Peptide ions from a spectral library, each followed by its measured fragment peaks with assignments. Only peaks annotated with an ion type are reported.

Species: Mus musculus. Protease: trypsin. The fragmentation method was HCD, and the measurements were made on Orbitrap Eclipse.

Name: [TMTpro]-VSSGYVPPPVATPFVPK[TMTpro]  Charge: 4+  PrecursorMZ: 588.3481
(136.076 0.196) = immonium Y
(195.113 0.035) = int PP
(217.134 0.071) = int PF-CO
(245.129 0.084) = int PF
(274.691 0.386) = y2++
(294.182 0.037) = int VPP
(305.215 0.053) = whole tag
(365.219 0.081) = int PPVA
(376.289 0.033) = a1
(391.235 0.120) = int VPPP
(404.284 0.118) = b1
(451.321 0.310) = y1
(462.272 0.123) = int PPPVA
(466.267 0.068) = int PPVAT
(491.316 0.038) = b2
(548.374 1.000) = y2
(563.320 0.206) = int PPPVAT
(578.348 0.050) = b3
(617.359 0.034) = b4-H2O
(635.370 0.447) = b4
(647.443 0.039) = y3
(678.915 0.075) = y10++
(727.442 0.043) = y11++
(770.438 0.243) = a5
(798.433 0.741) = b5
(869.506 0.074) = a6
(891.564 0.075) = y5
(897.501 0.524) = b6
ID confidence: 0.99

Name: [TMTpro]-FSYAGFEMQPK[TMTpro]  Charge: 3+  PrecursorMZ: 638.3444
(120.081 0.356) = immonium F
(136.076 0.030) = immonium Y
(177.102 0.070) = int GF-CO
(205.097 0.034) = int GF
(260.106 0.046) = int MQ
(274.690 0.117) = y2++
(277.119 0.057) = int FE
(305.214 0.065) = whole tag
(334.140 0.031) = int GFE
(424.288 0.028) = a1
(451.320 0.302) = y1
(452.283 0.103) = b1
(521.304 0.030) = b2-H2O
(539.315 0.127) = b2
(548.373 1.000) = y2
(658.420 0.043) = y3-H2O
(659.405 0.111) = y3-NH3
(674.383 0.065) = a3
(684.367 0.038) = b3-H2O
(702.378 0.264) = b3
(745.421 0.032) = a4
(773.415 0.251) = b4
(807.472 0.029) = y4
(830.437 0.779) = b5
(949.510 0.102) = a6
(977.504 0.186) = b6
(1078.552 0.050) = a7
(1106.547 0.321) = b7
(1237.588 0.038) = b8
ID confidence: 0.99

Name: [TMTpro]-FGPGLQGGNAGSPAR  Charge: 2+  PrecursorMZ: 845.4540
(175.119 0.128) = y1
(305.215 0.254) = whole tag
(326.182 0.233) = y3-NH3
(343.209 0.108) = y3
(424.288 0.253) = a1
(452.283 0.541) = b1
(487.262 0.102) = y5
(509.305 0.261) = b2
(558.300 0.081) = y6
(663.380 0.126) = b4
(776.462 0.173) = b5
(786.386 0.229) = y9
(836.448 0.132) = precursor-H2O++
(904.523 0.114) = b6
(914.443 0.263) = y10
(1084.550 0.135) = y12
(1181.602 0.468) = y13
(1221.597 0.124) = y14-NH3
(1238.624 1.000) = y14
ID confidence: 0.99

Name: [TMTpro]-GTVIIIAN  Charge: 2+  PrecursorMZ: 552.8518
(157.134 0.023) = int IA-CO
(185.129 0.031) = int IA
(187.071 0.070) = y2-NH3
(199.181 0.024) = int II-CO
(204.098 0.083) = y2
(227.176 0.023) = int II
(305.215 0.011) = whole tag
(362.236 0.015) = b1
(445.273 0.012) = b2-H2O
(463.284 0.089) = b2
(534.357 0.046) = a3
(544.342 0.020) = precursor-NH3++
(562.352 0.541) = b3
(647.442 0.058) = a4
(675.436 1.000) = b4
(760.525 0.037) = a5
(788.520 0.512) = b5
(901.604 0.023) = b6
ID confidence: 0.99

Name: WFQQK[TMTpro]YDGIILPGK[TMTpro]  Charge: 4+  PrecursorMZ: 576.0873
(120.081 0.120) = immonium F
(136.076 0.090) = immonium Y
(159.092 0.194) = immonium W
(257.125 0.042) = int QQ
(276.135 0.054) = int FQ
(279.098 0.047) = int YD
(303.201 0.665) = y3++
(305.215 0.146) = whole tag
(306.160 0.094) = a2
(334.155 0.066) = b2
(336.120 0.051) = int YDG
(451.320 0.258) = y1
(462.214 0.042) = b3
(503.278 0.042) = b5-NH3++
(508.342 0.785) = y2
(511.791 0.043) = b5++
(561.368 0.070) = int QK[TMTpro]
(605.394 1.000) = y3
(670.836 0.050) = b8-NH3++
(679.347 0.061) = b8++
(689.427 0.061) = int QQK[TMTpro]
(711.400 0.060) = int K[TMTpro]YD
(718.479 0.038) = y4
(768.422 0.035) = int K[TMTpro]YDG
(836.494 0.055) = int FQQK[TMTpro]
(839.458 0.059) = int QK[TMTpro]YD
ID confidence: 0.99

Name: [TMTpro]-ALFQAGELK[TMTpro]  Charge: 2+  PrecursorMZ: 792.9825
(120.081 0.218) = immonium F
(305.215 0.309) = whole tag
(348.257 0.240) = a1
(376.252 1.000) = b1
(451.320 0.781) = y1
(489.336 0.753) = b2
(564.404 0.437) = y2
(608.409 0.157) = a3
(636.404 0.588) = b3
(693.447 0.133) = y3
(750.468 0.583) = y4
(764.463 0.727) = b4
(821.505 0.596) = y5
(835.500 0.446) = b5
(892.521 0.207) = b6
(932.538 0.155) = y6-NH3
(949.564 0.246) = y6
(1021.564 0.645) = b7
(1096.632 0.379) = y7
(1134.648 0.296) = b8
(1209.717 0.305) = y8
ID confidence: 0.99